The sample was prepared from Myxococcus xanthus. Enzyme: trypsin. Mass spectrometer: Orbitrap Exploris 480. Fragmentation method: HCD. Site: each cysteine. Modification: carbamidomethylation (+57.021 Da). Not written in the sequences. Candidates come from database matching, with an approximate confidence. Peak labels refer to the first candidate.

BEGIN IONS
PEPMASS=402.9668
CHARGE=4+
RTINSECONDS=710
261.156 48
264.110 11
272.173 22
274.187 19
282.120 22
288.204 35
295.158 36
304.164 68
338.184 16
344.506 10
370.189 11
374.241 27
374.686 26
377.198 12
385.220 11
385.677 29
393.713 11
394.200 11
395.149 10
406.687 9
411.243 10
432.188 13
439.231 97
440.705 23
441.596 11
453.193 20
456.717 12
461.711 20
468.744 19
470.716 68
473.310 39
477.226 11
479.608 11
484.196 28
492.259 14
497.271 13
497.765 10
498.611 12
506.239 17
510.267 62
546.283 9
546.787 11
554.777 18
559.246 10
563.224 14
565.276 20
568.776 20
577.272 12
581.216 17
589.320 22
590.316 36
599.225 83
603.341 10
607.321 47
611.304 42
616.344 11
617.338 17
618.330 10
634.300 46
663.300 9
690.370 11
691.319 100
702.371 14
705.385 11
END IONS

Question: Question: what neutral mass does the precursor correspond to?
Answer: M = (m/z − 1.00728) × 4 = 1607.838 Da.

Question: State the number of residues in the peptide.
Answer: Length: 14 residues.

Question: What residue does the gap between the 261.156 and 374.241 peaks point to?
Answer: The separation is 113.085, consistent with leucine or isoleucine (L/I) at residue mass 113.084.

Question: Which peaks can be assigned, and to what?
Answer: y2 261.16; y3 374.24; y4 473.31; y12+++ 479.61; y13+++ 498.61; b7++ 406.69; b8++ 470.72; b10++ 568.78; b8-H2O++ 461.71

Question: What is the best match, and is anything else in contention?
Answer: DGDDRPRQPVVINK (secure)
Likely co-fragmented peptide: GHSMADPATYR (3+), giving b3 282.12; y2 338.18; y3 439.23; b5 484.20; y4 510.27; b6 599.23; y5 607.32